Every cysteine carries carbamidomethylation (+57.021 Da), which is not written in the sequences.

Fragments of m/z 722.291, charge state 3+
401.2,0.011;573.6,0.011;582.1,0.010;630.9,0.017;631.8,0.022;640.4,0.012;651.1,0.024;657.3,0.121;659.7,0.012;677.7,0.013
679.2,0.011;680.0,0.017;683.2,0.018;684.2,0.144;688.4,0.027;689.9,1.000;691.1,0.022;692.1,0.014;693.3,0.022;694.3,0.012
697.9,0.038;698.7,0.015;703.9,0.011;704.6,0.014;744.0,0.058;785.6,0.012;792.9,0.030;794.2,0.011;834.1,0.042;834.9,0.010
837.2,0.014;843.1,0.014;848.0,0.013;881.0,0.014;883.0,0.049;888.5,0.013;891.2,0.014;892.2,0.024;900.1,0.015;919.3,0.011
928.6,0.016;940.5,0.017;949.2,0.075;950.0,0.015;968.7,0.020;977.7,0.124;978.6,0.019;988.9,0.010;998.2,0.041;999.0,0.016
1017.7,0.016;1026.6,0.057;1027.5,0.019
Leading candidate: IGDDYQNVNEVVSHGS[Phospho]GS[Phospho]K
Estimated probability: 40%
Next best: IGDDYQNVNEVVS[Phospho]HGSGS[Phospho]K 35%; IGDDYQNVNEVVS[Phospho]HGS[Phospho]GSK 25%
Too few site-determining ions to place the modification firmly.
Measured neutral mass: 2163.851 Da
Assigned peaks (best match): y15++ at 883.0, y17++ at 998.2, y18++ at 1026.6, y13-H3PO4++ at 688.4, y15-H3PO4++ at 834.1, y17-H3PO4++ at 949.2, y18-H3PO4++ at 977.7, prec-H3PO4+++ at 689.9

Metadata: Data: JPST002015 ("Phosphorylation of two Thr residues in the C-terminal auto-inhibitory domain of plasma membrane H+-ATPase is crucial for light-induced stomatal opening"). The sample was obtained from Arabidopsis thaliana. Sample details: material: guard cell protoplasts; extract: phosphopeptides (HAMMOC enrichment). Cleaved with trypsin. Spectra from LTQ Orbitrap. Fragment tolerance: 0.5 m/z.